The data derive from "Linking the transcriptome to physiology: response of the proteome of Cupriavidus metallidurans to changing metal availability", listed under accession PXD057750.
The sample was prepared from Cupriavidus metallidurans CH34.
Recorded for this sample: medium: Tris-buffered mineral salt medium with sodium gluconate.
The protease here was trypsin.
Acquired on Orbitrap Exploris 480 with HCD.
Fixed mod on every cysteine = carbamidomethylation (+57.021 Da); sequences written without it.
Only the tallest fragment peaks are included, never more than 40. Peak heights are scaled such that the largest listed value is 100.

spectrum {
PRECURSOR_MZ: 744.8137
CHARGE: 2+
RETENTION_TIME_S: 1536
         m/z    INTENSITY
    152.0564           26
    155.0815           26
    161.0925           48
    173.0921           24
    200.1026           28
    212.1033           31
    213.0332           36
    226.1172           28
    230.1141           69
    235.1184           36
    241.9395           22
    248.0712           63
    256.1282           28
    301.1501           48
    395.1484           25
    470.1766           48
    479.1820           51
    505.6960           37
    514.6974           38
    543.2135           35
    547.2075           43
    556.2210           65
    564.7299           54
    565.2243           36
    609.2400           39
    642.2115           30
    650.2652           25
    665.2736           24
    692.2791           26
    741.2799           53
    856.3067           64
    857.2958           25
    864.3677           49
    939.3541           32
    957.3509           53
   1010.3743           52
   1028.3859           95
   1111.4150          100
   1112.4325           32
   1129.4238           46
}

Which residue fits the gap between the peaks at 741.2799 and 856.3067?
The two peaks differ by 115.0268; this matches aspartate (D), residue mass 115.0269.

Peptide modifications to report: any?
No modification to report.

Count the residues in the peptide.
Number of residues: 14.

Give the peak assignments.
internal-TA-H2O = 155.0815; y2 = 161.0925; internal-TA = 173.0921; internal-QA = 200.1026; internal-TQ-H2O = 212.1033; internal-TQ = 230.1141; internal-PH = 235.1184; b2 = 248.0712; internal-ATQ = 301.1501; internal-CPH = 395.1484; b8-H2O^2 = 470.1766; b8^2 = 479.1820; b9-H2O^2 = 505.6960; b9^2 = 514.6974; b10-H2O^2 = 556.2210; b10^2 = 565.2243; internal-PHCVD = 609.2400; b5 = 642.2115; y13-H2O^2 = 692.2791; b6 = 741.2799; b7 = 856.3067; b8-H2O = 939.3541; b8 = 957.3509; b9-H2O = 1010.3743; b9 = 1028.3859; b10-H2O = 1111.4150; b10 = 1129.4238

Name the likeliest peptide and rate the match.
1. SCPHCVDTATQAAA - very high, 99%

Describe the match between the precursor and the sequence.
-0.3 ppm, based on a calculated m/z of 744.8139.